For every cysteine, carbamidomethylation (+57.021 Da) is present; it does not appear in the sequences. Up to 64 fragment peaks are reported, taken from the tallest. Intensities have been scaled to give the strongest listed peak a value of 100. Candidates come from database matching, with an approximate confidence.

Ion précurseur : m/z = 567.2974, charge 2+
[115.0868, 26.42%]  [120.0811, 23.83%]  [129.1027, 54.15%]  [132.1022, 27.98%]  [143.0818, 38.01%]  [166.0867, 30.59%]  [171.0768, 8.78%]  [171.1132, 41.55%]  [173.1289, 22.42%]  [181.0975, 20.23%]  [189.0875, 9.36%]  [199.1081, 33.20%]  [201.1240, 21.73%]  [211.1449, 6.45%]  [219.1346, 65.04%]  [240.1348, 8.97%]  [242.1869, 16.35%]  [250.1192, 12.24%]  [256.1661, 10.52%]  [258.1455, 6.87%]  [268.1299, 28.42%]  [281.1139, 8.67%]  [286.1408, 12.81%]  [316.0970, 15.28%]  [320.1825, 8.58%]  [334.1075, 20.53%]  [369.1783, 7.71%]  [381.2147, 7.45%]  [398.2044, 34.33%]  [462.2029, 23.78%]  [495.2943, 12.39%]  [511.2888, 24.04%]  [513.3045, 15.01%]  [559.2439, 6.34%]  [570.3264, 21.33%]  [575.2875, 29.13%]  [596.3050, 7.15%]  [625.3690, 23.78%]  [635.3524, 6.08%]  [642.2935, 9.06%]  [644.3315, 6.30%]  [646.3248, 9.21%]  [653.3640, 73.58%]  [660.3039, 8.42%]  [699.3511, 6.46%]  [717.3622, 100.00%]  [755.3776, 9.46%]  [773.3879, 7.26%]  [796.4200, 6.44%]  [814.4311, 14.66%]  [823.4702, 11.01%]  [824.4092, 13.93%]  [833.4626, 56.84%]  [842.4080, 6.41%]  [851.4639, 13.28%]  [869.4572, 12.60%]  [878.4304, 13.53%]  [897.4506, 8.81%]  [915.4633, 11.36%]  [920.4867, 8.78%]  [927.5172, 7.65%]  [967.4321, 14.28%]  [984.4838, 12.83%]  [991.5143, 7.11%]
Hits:
1. AALKEGM(ox)PTSL, 0.99
Elemental formula: C48H84N12O17S
Share of listed intensity explained: 49%
Backbone bonds with an ion: 8 of 10
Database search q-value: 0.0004
Protein's organism: Caenorhabditis elegans
Neutral mass: 1132.580 Da
Assigned peaks:
mz,ion
115.09,a2
132.10,y1
143.08,b2
201.12,y2-H2O
219.13,y2
256.17,b3
268.13,PTS-H2O internal
286.14,PTS internal
316.10,EGM(ox)-H2O internal
320.18,y3
334.11,EGM(ox) internal
462.20,KEGM(ox) internal
495.29,b5-H2O
513.30,b5
570.33,b6
653.36,b7-CH4SO
699.35,b7-H2O
717.36,b7
814.43,y8-CH4SO
851.46,b9-CH4SO
878.43,y8
897.45,b9-H2O
915.46,b9
927.52,y9-CH4SO
984.48,b10-H2O
991.51,y9

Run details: This one is from Caenorhabditis elegans. The sample: strain: syp-4::ha(ie29); gfp::cosa-1(meIs8); genotype: HA-tagged SYP-4, GFP-tagged COSA-1; material: meiotic nuclei from germline; time: young adult (48 hours after L1); medium: peptone-enriched nematode growth medium with E. coli OP50; treatment: bait: anti-HA antibody (SYP-4::HA); extract: anti-HA immunoprecipitation, in-gel digestion. Digestion of the proteins employed chymotrypsin.